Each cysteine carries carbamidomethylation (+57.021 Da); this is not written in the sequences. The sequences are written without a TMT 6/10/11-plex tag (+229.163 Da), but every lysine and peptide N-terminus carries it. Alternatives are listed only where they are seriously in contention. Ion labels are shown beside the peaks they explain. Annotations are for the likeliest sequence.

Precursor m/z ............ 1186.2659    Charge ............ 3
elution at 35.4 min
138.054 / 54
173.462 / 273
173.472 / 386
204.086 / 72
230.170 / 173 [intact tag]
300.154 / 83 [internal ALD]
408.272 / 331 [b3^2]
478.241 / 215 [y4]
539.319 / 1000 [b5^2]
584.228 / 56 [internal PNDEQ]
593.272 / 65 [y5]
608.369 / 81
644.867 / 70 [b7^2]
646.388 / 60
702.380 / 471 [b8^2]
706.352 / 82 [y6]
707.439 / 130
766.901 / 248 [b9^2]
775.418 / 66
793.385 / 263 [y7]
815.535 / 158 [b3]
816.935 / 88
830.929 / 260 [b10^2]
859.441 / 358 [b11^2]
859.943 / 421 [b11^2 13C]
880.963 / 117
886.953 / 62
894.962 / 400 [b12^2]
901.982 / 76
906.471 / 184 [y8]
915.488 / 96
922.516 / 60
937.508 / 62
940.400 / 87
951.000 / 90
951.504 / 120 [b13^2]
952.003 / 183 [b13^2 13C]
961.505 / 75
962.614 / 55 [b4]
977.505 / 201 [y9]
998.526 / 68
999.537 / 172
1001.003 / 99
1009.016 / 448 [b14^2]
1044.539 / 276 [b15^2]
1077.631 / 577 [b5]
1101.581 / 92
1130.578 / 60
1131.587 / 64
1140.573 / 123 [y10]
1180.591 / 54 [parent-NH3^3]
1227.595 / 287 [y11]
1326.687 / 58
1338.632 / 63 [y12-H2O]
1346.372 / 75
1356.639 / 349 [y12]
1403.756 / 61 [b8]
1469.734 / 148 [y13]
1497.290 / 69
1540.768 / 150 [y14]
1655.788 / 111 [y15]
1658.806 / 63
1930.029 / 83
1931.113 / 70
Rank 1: LKDFDPNDEQGALDAIESYALSIDMTAR (secure, 99%)
Mods: only the fixed ones
Formula: C149[13C]8H248N36[15N]2O53S
Calculated monoisotopic mass: 3555.7809 Da
Matched intensity: 73%
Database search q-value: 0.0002
Source protein: Fumarylacetoacetase-like C-terminal domain-containing protein (CTHT_0056680, G0SCC0)
Order taken from the database: L1-D3, P6-N7, M25-R28

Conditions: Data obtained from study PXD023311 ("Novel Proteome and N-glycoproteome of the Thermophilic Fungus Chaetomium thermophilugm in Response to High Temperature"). The sample was taken from Thermochaetoides thermophila. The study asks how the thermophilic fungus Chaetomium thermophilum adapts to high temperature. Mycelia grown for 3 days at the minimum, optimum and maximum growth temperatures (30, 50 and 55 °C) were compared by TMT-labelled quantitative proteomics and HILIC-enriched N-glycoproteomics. Recorded for this sample: strain: CGMCC 3.17990; material: mycelium; medium: CCM medium; time: 3 days growth; temperature: 30, 50 and 55 °C mixed in one TMT set; fraction: 15. The protease used was trypsin. Spectra from Q Exactive Plus, fragmentation method HCD.